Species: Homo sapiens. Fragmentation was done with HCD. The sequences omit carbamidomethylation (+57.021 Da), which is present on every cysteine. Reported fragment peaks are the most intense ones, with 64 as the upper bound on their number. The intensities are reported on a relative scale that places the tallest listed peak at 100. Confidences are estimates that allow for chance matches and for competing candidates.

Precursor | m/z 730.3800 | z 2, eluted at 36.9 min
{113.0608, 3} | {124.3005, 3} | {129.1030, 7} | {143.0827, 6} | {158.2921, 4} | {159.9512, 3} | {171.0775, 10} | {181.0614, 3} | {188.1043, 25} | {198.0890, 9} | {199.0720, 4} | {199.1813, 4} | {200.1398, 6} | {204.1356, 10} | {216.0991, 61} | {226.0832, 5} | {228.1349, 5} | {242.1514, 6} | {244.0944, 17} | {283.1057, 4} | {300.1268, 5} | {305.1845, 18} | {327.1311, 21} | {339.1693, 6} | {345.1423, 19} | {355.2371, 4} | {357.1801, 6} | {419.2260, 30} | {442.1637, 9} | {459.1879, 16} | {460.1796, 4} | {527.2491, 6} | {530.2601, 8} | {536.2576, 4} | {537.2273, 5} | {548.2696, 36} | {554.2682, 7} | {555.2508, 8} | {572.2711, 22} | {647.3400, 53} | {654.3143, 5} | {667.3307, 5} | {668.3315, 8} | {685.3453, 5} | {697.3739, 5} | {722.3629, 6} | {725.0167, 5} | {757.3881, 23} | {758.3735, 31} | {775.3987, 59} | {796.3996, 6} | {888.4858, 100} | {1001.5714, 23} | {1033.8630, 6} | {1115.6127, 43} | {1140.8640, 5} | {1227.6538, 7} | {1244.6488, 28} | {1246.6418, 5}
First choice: NTENLLQVENTGK (prob. 99%)
Modified residues: none | Chemical formula: C60H102N18O24 | Calculated monoisotopic mass: 1458.7314 Da | Source protein: Phenazine biosynthesis-like domain-containing protein (PBLD, P30039) | Position in protein: 180-192 | Residues the ladder does not order: N1-T2, G12-K13
Explained peaks: y2 at 204.14, y3 at 305.18, y4 at 419.23, y5 at 548.27, y6 at 647.34, y7 at 775.40, y8 at 888.49, y9 at 1001.57, y10 at 1115.61, y11 at 1244.65, b2 at 216.10, b3 at 345.14, b4 at 459.19, b5 at 572.27, y1-H2O at 129.10, y5-H2O at 530.26, y7-H2O at 757.39, y7-NH3 at 758.37, b2-H2O at 198.09, b2-NH3 at 199.07, b3-H2O at 327.13, b4-NH3 at 442.16, b5-H2O at 554.27, b5-NH3 at 555.25, b6-NH3 at 668.33, a2 at 188.10, internal NL-CO at 200.14, internal EN-H2O at 226.08, internal NL at 228.13, internal LQ at 242.15, internal EN at 244.09, internal ENL-H2O at 339.17, internal LLQ at 355.24, internal ENL at 357.18